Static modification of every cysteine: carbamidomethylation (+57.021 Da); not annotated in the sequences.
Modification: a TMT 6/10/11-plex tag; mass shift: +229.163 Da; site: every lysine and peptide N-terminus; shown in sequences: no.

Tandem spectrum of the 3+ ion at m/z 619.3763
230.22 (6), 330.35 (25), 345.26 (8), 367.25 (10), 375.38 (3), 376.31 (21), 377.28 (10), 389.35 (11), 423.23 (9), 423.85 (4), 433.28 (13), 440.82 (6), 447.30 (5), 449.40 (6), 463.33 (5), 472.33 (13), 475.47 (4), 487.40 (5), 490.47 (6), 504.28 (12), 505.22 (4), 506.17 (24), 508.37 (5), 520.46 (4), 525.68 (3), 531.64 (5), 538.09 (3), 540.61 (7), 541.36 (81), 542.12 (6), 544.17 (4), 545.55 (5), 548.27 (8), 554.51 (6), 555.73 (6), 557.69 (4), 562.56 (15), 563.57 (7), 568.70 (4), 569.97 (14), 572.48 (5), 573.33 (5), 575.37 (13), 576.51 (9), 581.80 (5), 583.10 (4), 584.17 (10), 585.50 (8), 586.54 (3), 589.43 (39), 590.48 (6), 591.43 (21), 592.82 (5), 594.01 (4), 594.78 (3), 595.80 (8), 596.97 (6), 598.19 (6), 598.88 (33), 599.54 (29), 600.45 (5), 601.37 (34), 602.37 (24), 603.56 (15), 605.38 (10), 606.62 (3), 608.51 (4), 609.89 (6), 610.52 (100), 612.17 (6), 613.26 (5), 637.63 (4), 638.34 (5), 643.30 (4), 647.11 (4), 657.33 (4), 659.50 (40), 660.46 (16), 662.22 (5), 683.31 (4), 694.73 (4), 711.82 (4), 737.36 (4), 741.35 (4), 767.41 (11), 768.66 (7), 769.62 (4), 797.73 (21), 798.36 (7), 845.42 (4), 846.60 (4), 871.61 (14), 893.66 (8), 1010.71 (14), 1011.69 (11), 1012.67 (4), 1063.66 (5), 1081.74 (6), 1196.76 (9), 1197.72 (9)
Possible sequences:
- FLYKGEGLNK (0.85)
- other (0.15)
Mods: only the fixed ones; Elemental formula: C79[13C]12H145N16[15N]3O21; Theoretical neutral mass: 1855.1176 Da; Error: -5.7 ppm; Explained intensity: 12%; Cleavages seen: 3 of 9; Observed mass: 1855.107 Da
Peak labels: 376.31 (y1), 846.60 (y6), 423.85 (y6++), 1010.71 (b4), 506.17 (b4++), 1196.76 (b6), 598.88 (b6++), 472.33 (b2-H2O or y2-H2O), 1011.69 (b4 iso1)

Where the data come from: The biological material was derived from Homo sapiens. Proteolysis was carried out with trypsin. Measured on Orbitrap Fusion Lumos (CID). Low-resolution MS/MS; allow 0.5 m/z on fragment masses.